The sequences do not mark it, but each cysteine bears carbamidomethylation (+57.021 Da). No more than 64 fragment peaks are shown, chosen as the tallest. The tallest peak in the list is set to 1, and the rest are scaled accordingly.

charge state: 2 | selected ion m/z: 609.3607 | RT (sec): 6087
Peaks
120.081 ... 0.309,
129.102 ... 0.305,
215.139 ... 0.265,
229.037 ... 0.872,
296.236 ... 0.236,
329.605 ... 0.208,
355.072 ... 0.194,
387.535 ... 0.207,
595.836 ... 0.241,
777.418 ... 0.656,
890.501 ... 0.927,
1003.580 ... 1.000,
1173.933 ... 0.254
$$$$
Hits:
#1 KFVSISDLLVP - high
Modifications: none; Formula: C58H96N12O16; Theoretical neutral mass: 1216.7067 Da; Error: +0.1 ppm; Matched intensity: 56%; Observed mass: 1216.707 Da; Order not fixed by the main ion series: K1-D7, V10-P11
Ion assignments:
* 120.081 = immonium F
* 215.139 = y_2
* 777.418 = b_7
* 890.501 = b_8
* 1003.580 = b_9

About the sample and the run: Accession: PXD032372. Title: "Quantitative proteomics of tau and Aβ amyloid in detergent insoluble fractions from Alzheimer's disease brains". The sample is from Homo sapiens. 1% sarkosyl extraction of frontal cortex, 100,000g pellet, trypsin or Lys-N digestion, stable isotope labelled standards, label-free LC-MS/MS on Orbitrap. The sample: material: frontal cortex; clinical group: Alzheimer's disease. The protease here was Lys-N. Spectra were recorded on Orbitrap Eclipse using HCD fragmentation.